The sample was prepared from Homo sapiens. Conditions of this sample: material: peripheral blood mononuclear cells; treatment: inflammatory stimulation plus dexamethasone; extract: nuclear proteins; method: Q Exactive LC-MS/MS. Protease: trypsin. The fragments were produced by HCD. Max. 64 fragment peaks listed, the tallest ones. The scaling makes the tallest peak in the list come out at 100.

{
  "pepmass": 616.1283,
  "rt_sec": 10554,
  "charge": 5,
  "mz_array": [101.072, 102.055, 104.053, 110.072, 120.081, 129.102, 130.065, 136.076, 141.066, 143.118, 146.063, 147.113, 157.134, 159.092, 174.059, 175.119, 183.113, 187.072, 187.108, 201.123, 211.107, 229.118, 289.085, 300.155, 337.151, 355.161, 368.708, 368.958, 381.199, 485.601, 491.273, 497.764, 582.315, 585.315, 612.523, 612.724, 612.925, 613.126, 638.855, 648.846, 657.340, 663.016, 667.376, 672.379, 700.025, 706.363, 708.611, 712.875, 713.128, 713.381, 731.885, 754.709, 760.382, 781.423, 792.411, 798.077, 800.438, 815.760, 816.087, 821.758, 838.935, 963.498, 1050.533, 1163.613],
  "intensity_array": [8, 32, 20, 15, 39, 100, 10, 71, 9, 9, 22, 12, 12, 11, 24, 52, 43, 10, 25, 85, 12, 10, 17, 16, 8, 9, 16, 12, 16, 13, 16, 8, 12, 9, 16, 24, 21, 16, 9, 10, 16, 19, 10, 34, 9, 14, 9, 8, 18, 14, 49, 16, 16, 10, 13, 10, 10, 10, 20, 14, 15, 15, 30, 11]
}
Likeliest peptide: EVSGIKALYESELADARRVLDETARER
Reliability: 0.90
Close rivals: n/a
Modified residues: none
Molecular formula: C130H218N40O46
Calculated monoisotopic mass: 3075.5949 Da
Precursor mass error: +3.3 ppm
Explained intensity: 39%
Bonds covered: 9 of 26
Residues the ladder does not order: E1-V2, S3-K6, Y9-E10, S11-D15, A16-D21, T23-E26
Peak annotations: 102.06: a1, 136.08: Y immonium, 175.12: y1, 201.12: a2, 211.11: b2-H2O, 229.12: b2, 300.16: LAD internal, 355.16: b4-H2O, 381.20: y6++, 491.27: y12+++, 612.52: parent-H2O^5, 612.72: parent-NH3^5, 612.93: parent-NH3^5 13C, 613.13: parent-NH3^5 13C2, 663.02: y17+++, 667.38: b7-H2O, 760.38: y19+++, 798.08: y20+++, 815.76: b22+++, 816.09: b22+++ 13C, 821.76: y21+++